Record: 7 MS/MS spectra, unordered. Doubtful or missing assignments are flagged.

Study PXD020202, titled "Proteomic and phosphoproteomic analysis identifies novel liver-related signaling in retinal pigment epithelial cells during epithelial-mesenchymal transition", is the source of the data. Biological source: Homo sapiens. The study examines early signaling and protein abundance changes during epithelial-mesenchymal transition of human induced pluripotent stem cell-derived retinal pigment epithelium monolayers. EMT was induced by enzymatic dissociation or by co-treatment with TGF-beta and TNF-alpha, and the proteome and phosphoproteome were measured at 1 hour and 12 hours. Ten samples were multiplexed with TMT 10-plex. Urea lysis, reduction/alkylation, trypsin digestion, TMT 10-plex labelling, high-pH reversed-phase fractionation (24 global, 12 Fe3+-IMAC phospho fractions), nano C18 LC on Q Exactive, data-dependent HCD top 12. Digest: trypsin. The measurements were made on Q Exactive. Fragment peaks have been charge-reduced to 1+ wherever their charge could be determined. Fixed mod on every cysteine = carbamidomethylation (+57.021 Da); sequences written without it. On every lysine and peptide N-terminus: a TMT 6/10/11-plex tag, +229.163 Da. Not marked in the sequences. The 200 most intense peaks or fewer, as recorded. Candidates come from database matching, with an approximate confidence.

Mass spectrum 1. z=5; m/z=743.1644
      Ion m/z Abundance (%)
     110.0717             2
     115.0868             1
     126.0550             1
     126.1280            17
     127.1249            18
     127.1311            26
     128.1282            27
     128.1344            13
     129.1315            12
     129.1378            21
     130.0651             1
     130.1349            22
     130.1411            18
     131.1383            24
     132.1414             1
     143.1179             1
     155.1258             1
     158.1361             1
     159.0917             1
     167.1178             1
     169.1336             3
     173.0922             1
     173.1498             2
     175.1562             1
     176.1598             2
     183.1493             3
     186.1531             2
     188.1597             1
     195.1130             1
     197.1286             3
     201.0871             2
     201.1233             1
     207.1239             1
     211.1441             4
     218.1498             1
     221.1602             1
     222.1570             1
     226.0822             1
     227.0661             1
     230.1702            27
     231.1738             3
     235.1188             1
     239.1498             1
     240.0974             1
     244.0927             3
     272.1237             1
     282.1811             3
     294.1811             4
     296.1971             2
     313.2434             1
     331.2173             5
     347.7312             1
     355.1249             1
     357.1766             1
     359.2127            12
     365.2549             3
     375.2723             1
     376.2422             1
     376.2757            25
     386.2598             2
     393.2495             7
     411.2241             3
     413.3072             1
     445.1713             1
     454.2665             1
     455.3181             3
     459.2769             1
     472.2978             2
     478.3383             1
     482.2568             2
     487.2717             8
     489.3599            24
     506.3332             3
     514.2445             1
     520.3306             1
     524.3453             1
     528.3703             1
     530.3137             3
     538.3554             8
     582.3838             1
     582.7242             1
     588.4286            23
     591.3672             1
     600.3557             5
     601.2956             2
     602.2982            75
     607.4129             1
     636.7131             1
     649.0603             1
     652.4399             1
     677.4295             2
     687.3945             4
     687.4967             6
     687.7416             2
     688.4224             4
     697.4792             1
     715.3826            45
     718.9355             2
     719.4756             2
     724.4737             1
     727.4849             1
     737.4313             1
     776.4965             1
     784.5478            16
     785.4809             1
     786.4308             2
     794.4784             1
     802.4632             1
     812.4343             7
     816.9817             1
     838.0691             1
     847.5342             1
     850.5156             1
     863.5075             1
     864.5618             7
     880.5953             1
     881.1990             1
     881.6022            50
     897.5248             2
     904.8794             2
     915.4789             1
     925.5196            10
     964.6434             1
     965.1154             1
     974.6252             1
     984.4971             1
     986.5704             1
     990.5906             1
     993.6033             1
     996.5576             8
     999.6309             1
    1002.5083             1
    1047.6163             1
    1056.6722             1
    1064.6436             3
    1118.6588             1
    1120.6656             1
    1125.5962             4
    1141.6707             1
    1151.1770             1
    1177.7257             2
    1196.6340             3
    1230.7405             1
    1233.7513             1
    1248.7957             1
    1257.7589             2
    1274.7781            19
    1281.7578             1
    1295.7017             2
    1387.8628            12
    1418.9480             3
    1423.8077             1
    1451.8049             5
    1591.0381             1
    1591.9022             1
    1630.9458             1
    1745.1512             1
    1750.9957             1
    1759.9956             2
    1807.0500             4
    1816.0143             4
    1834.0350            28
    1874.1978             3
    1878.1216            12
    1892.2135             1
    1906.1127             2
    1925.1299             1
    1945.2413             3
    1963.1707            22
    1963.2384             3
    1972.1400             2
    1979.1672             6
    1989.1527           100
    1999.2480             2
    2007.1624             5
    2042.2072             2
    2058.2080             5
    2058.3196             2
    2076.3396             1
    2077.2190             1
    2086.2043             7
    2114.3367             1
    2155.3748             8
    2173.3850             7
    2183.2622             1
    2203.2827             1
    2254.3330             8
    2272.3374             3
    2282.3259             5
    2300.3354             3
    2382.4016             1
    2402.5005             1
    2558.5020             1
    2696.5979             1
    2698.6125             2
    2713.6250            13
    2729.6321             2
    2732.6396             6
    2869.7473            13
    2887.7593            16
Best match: EIQWES(ph)LTTSAAEGAHPSPLMPHENPASGK isolated at M+1
Estimated probability: 15%
Competing matches: EIQWESLTTSAAEGAHPS(ph)PLMPHENPASGK isolated at M+1, probability 10%
Same sequence; the site is what is uncertain.
Interpreted peaks, taking the likeliest candidate: 376.2757 y1; 520.3306 y3; 591.3672 y4; 688.4224 y5; 802.4632 y6; 359.2127 b1; 472.2978 b2; 600.3557 b3; 786.4308 b4; 915.4789 b5; 984.4971 b6-H3PO4; 331.2173 a1; 110.0717 H immonium; 159.0917 W immonium; 230.1702 whole tag; 126.1280 tag reporter; 127.1249 tag reporter; 127.1311 tag reporter; 128.1282 tag reporter; 128.1344 tag reporter; 129.1315 tag reporter; 129.1378 tag reporter; 130.1349 tag reporter; 130.1411 tag reporter; 131.1383 tag reporter; 132.1414 tag reporter isotope; 231.1738 whole tag isotope

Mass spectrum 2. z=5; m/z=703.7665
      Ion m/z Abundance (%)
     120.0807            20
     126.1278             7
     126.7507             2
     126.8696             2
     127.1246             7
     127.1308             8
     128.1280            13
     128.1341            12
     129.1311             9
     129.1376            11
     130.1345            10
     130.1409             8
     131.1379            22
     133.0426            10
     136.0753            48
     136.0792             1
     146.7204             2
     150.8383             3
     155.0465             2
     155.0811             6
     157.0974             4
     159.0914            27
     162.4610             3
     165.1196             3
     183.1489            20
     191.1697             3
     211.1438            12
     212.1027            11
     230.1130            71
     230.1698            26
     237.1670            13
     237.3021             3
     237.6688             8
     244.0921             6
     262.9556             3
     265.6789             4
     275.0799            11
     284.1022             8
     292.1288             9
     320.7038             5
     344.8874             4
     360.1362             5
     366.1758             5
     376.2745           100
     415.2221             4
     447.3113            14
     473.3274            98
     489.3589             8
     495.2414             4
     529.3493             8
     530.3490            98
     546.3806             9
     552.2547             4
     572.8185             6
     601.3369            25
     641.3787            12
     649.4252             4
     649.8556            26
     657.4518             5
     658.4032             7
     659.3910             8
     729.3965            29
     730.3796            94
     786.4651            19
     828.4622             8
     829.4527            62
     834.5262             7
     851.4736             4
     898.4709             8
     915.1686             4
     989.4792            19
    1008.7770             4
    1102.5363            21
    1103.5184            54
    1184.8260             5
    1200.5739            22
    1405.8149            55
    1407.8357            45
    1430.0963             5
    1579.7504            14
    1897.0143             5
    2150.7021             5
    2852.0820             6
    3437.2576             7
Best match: ELEQ(deam)VCNPIISGLYQGAGGPGPGGFGAQGPK
Estimated probability: 90%
Competing matches: nothing close
Interpreted peaks: 376.2745 y1; 473.3274 y2; 237.1670 y2^2; 530.3490 y3; 265.6789 y3^2; 658.4032 y4; 786.4651 y6; 572.8185 y10^2; 649.8556 y12^2; 601.3369 b3; 730.3796 b4; 829.4527 b5; 989.4792 b6; 1103.5184 b7; 1200.5739 b8; 641.3787 y4-NH3; 155.0811 GP internal; 183.1489 PI-CO internal; 211.1438 PI internal; 212.1027 NP internal; 275.0799 CN internal; 292.1288 YQ internal; 366.1758 PGPGG internal; 120.0807 F immonium; 133.0426 C(cam) immonium; 136.0753 Y immonium; 230.1698 whole tag; 126.1278 tag reporter; 127.1246 tag reporter; 127.1308 tag reporter; 128.1280 tag reporter; 128.1341 tag reporter; 129.1311 tag reporter; 129.1376 tag reporter; 130.1345 tag reporter; 130.1409 tag reporter; 131.1379 tag reporter; 237.6688 y2^2 isotope

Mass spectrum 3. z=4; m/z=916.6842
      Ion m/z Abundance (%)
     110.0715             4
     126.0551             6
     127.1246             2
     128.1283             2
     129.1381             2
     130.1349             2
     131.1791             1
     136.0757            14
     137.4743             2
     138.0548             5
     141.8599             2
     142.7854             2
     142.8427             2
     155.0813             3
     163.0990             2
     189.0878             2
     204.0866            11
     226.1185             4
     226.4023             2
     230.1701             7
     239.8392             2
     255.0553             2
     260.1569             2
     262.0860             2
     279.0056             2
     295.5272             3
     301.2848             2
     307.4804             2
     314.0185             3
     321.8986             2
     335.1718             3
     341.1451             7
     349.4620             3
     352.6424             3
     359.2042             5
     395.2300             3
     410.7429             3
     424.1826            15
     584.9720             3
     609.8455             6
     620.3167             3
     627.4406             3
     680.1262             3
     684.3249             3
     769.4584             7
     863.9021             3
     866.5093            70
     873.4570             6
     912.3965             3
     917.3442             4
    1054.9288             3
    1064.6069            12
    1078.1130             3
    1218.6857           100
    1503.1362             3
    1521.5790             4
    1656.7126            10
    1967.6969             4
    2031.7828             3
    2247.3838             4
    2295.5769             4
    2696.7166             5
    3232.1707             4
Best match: TSSDS(ph)ALHTSVM(ox)NPSPQDTYPGPTPPSILPSR isolated at M+1
Estimated probability: 65%
Competing matches: TSSDS(ph)ALHTSVM(ox)NPSPQ(deam)DTYPGPTPPSILPSR, probability 5%
Deamidation and a 13C precursor both add about 1 Da.
Interpreted peaks, taking the likeliest candidate: 359.2042 y3; 769.4584 y7; 866.5093 y8; 1064.6069 y10; 1218.6857 y12; 609.8455 y12^2; 1656.7126 b13; 873.4570 b7-H3PO4; 912.3965 b15-NH3^2; 155.0813 PG internal; 189.0878 TS internal; 226.1185 PQ internal; 262.0860 M(ox)N internal; 341.1451 PQD internal; 395.2300 PPSI internal; 110.0715 H immonium; 136.0757 Y immonium; 230.1701 whole tag; 127.1246 tag reporter; 128.1283 tag reporter; 129.1381 tag reporter; 130.1349 tag reporter

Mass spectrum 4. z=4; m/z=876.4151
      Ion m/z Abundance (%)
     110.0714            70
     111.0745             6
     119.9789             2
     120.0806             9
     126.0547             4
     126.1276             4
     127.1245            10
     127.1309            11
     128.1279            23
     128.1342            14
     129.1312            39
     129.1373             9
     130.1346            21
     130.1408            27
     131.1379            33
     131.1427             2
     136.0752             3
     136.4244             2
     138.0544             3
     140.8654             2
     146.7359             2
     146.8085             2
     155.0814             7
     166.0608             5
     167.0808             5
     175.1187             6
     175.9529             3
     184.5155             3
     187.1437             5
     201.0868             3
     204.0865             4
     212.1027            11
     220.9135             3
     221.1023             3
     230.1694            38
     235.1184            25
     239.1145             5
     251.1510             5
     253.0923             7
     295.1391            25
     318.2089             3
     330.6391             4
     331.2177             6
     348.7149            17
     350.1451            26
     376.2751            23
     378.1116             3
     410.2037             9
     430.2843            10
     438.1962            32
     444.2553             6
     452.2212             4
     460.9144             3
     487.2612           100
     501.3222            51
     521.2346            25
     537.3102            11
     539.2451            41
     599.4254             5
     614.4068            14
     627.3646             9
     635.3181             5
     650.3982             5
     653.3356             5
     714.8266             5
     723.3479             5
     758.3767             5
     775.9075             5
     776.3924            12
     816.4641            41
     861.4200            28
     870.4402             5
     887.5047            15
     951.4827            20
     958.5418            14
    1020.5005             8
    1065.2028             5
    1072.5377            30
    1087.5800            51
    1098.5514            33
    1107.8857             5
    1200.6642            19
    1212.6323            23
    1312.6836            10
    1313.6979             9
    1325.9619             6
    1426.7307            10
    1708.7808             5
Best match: TVAISDAAQ(deam)LPHDYCTTPGGT(ph)LFSTTPGGTR
Estimated probability: 90%
Competing matches: nothing close
Interpreted peaks: 175.1187 y1; 487.2612 y5; 776.3924 y8; 714.8266 y14^2; 331.2177 b1; 430.2843 b2; 501.3222 b3; 614.4068 b4; 816.4641 b6; 887.5047 b7; 958.5418 b8; 1087.5800 b9; 1200.6642 b10; 758.3767 y8-H2O; 155.0814 PG internal; 201.0868 AQ(deam) internal; 212.1027 PGG internal; 235.1184 PH internal; 253.0923 HD internal; 350.1451 PHD internal; 110.0714 H immonium; 120.0806 F immonium; 136.0752 Y immonium; 230.1694 whole tag; 126.1276 tag reporter; 127.1245 tag reporter; 127.1309 tag reporter; 128.1279 tag reporter; 128.1342 tag reporter; 129.1312 tag reporter; 129.1373 tag reporter; 130.1346 tag reporter; 130.1408 tag reporter; 131.1379 tag reporter; 131.1427 tag reporter; 111.0745 H immonium isotope

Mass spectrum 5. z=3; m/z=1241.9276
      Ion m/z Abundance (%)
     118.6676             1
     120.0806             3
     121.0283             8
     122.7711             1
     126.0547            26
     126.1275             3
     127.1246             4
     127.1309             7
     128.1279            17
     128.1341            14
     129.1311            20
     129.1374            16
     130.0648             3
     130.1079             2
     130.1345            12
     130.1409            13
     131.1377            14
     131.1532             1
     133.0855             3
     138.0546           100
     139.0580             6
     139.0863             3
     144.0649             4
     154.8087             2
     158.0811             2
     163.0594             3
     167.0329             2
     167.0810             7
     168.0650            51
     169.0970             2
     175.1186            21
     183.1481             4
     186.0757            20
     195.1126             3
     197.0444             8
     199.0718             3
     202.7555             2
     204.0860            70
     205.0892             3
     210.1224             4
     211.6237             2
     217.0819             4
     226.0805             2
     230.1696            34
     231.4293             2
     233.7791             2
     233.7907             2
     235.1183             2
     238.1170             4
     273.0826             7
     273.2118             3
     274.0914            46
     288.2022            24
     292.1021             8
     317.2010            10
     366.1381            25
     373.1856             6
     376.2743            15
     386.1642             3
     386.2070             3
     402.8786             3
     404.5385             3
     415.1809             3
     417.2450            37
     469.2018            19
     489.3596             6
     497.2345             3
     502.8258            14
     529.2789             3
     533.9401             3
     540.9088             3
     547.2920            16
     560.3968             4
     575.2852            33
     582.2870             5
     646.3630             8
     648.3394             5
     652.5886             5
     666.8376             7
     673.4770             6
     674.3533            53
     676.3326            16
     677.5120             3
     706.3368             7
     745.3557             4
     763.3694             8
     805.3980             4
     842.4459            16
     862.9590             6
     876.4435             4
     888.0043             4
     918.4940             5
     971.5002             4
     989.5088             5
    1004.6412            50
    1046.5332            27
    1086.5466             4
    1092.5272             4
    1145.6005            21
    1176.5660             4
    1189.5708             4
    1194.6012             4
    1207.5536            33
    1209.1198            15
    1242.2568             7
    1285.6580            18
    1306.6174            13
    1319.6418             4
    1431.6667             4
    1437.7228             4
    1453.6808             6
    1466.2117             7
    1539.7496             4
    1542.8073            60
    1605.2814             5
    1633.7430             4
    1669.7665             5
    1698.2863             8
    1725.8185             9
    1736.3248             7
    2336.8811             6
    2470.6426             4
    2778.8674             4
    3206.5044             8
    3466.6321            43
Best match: STEESLSEDVFTESELS(ph)PIREELVSSDELR isolated at M+2
Estimated probability: 90%
Competing matches: nothing close
Interpreted peaks: 175.1186 y1; 288.2022 y2; 417.2450 y3; 706.3368 y6; 805.3980 y7; 918.4940 y8; 1176.5660 y10; 666.8376 y11^2; 1542.8073 y13; 317.2010 b1; 547.2920 b3; 676.3326 b4; 763.3694 b5; 876.4435 b6; 1092.5272 b8; 1207.5536 b9; 1306.6174 b10; 1453.6808 b11; 862.9590 y15-H3PO4^2; 1209.1198 y21-H3PO4^2; 3206.5044 y28-H3PO4; 529.2789 b3-H2O; 745.3557 b5-H2O; 648.3394 a4; 120.0806 F immonium; 230.1696 whole tag; 126.1275 tag reporter; 127.1246 tag reporter; 127.1309 tag reporter; 128.1279 tag reporter; 128.1341 tag reporter; 129.1311 tag reporter; 129.1374 tag reporter; 130.1345 tag reporter; 130.1409 tag reporter; 131.1377 tag reporter

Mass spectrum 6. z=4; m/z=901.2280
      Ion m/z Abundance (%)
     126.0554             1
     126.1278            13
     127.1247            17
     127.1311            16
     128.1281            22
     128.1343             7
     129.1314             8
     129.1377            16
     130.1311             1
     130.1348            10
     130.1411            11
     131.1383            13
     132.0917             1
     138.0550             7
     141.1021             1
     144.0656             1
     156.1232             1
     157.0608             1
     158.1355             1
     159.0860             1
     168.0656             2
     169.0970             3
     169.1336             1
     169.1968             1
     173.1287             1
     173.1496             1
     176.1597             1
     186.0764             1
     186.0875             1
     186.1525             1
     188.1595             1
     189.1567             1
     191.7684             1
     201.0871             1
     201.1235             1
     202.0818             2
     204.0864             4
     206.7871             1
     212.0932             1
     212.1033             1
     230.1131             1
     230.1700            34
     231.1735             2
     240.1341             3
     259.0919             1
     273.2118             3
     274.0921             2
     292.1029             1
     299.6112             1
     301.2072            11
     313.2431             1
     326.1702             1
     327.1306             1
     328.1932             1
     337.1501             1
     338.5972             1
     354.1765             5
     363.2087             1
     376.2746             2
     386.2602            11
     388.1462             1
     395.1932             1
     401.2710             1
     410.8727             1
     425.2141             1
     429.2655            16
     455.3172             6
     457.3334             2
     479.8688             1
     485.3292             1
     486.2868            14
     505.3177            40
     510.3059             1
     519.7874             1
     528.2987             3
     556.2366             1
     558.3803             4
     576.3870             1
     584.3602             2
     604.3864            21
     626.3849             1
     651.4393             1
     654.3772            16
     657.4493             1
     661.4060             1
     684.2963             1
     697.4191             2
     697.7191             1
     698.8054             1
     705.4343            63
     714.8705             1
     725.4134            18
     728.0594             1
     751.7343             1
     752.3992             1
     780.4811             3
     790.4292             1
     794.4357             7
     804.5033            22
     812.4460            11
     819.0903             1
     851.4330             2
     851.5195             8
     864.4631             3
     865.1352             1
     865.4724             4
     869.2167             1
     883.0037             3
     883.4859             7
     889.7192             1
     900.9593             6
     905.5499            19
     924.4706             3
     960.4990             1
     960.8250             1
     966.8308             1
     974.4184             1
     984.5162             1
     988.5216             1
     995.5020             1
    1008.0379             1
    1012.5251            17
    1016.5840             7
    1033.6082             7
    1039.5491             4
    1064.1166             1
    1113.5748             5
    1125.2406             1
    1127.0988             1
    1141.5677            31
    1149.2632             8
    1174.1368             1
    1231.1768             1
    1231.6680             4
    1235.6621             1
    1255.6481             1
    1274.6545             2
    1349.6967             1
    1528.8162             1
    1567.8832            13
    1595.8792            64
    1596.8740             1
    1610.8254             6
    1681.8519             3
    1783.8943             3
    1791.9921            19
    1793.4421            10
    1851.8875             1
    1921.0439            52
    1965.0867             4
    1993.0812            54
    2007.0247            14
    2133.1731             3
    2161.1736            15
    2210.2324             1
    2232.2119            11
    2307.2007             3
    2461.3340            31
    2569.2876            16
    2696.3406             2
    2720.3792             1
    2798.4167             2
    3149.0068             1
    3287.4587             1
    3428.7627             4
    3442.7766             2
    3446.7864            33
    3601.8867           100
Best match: unidentified

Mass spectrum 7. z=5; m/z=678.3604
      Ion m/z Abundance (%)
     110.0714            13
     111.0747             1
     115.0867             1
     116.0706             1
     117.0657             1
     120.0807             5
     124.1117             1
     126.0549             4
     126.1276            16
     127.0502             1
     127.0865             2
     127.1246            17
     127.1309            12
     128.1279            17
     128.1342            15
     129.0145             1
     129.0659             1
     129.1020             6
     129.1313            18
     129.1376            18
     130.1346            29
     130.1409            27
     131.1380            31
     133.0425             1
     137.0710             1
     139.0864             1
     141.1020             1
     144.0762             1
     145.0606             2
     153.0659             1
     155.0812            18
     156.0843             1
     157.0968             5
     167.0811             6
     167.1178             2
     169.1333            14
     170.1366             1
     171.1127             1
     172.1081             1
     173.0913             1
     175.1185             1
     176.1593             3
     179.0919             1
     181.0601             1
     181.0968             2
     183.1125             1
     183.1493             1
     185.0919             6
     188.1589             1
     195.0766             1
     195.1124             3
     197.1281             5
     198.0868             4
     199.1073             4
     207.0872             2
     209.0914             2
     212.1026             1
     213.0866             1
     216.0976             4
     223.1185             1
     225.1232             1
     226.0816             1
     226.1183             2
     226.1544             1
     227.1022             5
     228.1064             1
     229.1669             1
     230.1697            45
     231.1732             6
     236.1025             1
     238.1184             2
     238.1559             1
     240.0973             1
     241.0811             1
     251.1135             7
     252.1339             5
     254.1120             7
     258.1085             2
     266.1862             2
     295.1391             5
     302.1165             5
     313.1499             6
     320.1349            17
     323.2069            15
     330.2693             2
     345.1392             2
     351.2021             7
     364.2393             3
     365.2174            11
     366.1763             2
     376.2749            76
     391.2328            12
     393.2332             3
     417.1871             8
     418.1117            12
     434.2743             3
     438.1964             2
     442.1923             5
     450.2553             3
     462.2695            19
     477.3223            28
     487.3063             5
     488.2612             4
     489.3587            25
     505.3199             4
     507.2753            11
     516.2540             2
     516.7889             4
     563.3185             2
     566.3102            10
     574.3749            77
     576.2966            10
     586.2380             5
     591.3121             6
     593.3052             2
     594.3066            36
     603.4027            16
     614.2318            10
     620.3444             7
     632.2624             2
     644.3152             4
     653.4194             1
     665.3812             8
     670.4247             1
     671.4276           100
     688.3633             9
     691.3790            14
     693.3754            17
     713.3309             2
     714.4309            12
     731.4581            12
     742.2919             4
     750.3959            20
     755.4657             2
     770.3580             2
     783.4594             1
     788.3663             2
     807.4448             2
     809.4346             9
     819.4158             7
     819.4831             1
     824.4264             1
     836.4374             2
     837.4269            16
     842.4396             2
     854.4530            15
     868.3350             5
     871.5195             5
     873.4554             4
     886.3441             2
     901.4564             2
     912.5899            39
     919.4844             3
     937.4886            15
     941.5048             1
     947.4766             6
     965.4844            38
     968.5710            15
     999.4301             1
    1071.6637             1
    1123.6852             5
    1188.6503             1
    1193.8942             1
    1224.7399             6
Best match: YGGSVGSQPPPVAPEPGPVPSSPSQEPPTK isolated at M+2
Estimated probability: 90%
Competing matches: nothing close
Interpreted peaks: 376.2749 y1; 477.3223 y2; 574.3749 y3; 671.4276 y4; 393.2332 b1; 450.2553 b2; 507.2753 b3; 594.3066 b4; 693.3754 b5; 750.3959 b6; 837.4269 b7; 965.4844 b8; 653.4194 y4-H2O; 576.2966 b4-H2O; 819.4158 b7-H2O; 947.4766 b8-H2O; 566.3102 a4; 665.3812 a5; 809.4346 a7; 937.4886 a8; 117.0657 GS-CO internal; 127.0502 GS-H2O internal; 127.0865 PG-CO internal; 129.1020 VG-CO internal; 145.0606 GS internal; 155.0812 PG internal; 157.0968 VG internal; 167.0811 PS-H2O internal; 167.1178 PP-CO internal; 169.1333 PV-CO internal; 171.1127 VA internal; 181.0968 PT-H2O internal; 185.0919 PS internal; 195.1124 PP internal; 197.1281 PV internal; 198.0868 SQ-H2O internal; 199.1073 PT internal; 209.0914 PE-H2O internal; 216.0976 SQ internal; 226.1183 QP internal; 227.1022 PE internal; 240.0973 QE-H2O internal; 252.1339 PGP internal; 258.1085 QE internal; 295.1391 SQP-H2O internal; 313.1499 SQP internal; 345.1392 SQE internal; 351.2021 PGPV internal; 365.2174 PPVA internal; 391.2328 PPPV internal; 442.1923 PSQE internal; 462.2695 PPPVA internal; 591.3121 PPVAPE internal; 230.1697 whole tag; 126.1276 tag reporter; 127.1246 tag reporter; 127.1309 tag reporter; 128.1279 tag reporter; 128.1342 tag reporter; 129.1313 tag reporter; 129.1376 tag reporter; 130.1346 tag reporter; 130.1409 tag reporter; 131.1380 tag reporter; 156.0843 PG internal isotope; 170.1366 PV-CO internal isotope; 228.1064 PE internal isotope; 231.1732 whole tag isotope